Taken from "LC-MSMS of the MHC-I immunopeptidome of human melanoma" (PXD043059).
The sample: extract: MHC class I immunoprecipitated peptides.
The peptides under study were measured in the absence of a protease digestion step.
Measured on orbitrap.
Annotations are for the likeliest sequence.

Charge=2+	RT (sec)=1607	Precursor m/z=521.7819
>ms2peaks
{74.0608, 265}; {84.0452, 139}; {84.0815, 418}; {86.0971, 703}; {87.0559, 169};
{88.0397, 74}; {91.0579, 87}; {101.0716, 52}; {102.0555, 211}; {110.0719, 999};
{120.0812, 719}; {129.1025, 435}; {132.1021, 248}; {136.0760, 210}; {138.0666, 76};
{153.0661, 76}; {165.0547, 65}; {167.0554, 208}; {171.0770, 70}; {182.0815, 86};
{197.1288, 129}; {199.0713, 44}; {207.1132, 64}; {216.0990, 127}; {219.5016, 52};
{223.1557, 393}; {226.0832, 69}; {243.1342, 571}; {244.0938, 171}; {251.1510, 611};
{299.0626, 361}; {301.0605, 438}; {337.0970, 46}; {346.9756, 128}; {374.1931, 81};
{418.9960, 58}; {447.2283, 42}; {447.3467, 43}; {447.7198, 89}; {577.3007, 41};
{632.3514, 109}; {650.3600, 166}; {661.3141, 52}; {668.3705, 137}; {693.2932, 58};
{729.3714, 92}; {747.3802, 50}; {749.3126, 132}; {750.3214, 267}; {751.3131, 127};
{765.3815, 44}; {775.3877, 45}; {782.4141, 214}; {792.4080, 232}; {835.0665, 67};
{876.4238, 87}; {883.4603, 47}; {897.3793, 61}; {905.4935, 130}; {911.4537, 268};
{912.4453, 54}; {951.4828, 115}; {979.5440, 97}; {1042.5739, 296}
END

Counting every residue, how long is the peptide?
Residues: 9.

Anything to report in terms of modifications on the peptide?
No modifications to list.

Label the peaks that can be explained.
132.10: y(1), 792.41: y(7), 905.49: y(8), 251.15: b(2), 668.37: b(6), 782.41: b(7), 911.45: b(8), 243.13: y(2)-H2O, 775.39: y(7)-NH3, 650.36: b(6)-H2O, 765.38: b(7)-NH3, 447.23: b(8)-H2O²⁺, 447.72: b(8)-NH3²⁺, 223.16: a(2), 883.46: a(8), 216.10: TN internal, 226.08: NE-H2O internal, 244.09: NE internal, 74.06: imm. T, 84.05: imm. E-H2O, 84.08: imm. K-NH3, 86.10: imm. L/I, 87.06: imm. N, 102.06: imm. E, 110.07: imm. H

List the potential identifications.
HLKSTTNEL [0.99]

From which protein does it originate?
DNA repair protein RAD50 (RAD50, Q92878), residues 862 to 870.